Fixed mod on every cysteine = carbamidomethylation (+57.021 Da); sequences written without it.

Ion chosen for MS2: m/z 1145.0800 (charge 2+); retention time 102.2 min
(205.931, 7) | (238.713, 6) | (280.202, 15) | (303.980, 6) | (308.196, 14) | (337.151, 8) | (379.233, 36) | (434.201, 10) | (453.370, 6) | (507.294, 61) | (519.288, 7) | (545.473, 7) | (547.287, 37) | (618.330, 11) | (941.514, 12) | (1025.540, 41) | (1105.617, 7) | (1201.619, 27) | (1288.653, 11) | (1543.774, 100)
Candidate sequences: {"[-17.0265]-QQPPLAQPSASPYPEAVELQR": "probable"}
Modified residues: cyclisation to pyroglutamate on the N-terminus
Molecular formula: C102H157N27O33
Theoretical neutral mass: 2288.1437 Da
Precursor error: +0.8 ppm
Organism: Homo sapiens
Fragment ions:
941.51 y8
1201.62 y10
1288.65 y11
1543.77 y14
1025.54 y19(2+)
337.15 b3
434.20 b4
547.29 b5
618.33 b6
308.20 int(PPL)
379.23 int(PPLA)
507.29 int(PPLAQ)

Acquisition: The sample originates from Homo sapiens. Experimental condition: material: erythroid cells differentiated from umbilical cord blood; fraction: SCX fraction 2; method: label-free, Q Exactive. Proteins were cut into peptides with trypsin. Fragmentation technique: HCD.